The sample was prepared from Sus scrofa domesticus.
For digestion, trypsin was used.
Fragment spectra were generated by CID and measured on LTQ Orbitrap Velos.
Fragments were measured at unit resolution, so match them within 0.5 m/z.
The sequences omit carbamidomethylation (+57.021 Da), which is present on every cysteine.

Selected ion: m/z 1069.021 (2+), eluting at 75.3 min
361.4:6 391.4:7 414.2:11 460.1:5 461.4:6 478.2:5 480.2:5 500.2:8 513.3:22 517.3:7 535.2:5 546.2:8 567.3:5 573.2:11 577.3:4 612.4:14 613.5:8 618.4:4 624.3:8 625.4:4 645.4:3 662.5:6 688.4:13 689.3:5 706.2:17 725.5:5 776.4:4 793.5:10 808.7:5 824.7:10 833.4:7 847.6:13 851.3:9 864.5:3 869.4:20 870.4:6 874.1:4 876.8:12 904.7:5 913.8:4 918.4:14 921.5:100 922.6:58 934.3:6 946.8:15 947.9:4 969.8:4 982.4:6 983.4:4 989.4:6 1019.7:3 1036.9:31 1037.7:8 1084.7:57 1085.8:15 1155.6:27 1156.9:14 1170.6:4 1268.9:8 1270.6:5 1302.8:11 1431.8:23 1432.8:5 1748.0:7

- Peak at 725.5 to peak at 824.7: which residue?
  The residue matching the gap of 99.2 is valine (V), residue mass 99.1.

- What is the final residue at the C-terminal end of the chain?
  Arginine, symbol R.

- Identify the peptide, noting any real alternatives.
  #1 (+42.01)-M(+15.99)NSSLDYLAYPVIVSNHR - 99%

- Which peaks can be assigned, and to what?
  {"y8+": 921.5, "y8+ isotope": 922.6, "y9+": 1084.7, "y10+": 1155.6, "y12+": 1431.8, "y4+": 513.3, "b7+": 869.4, "b6+": 706.2, "y9+ isotope": 1085.8, "y5+": 612.4, "b6-H2O+": 688.4, "b5-H2O+": 573.2, "y7+": 824.7, "b7-H2O+": 851.3, "y11+": 1268.9, "b7+ isotope": 870.4, "b8+": 982.4, "y12+ isotope": 1432.8, "b4+": 478.2, "b4-H2O+": 460.1, "y6+": 725.5, "y15++": 874.1, "b8+ isotope": 983.4}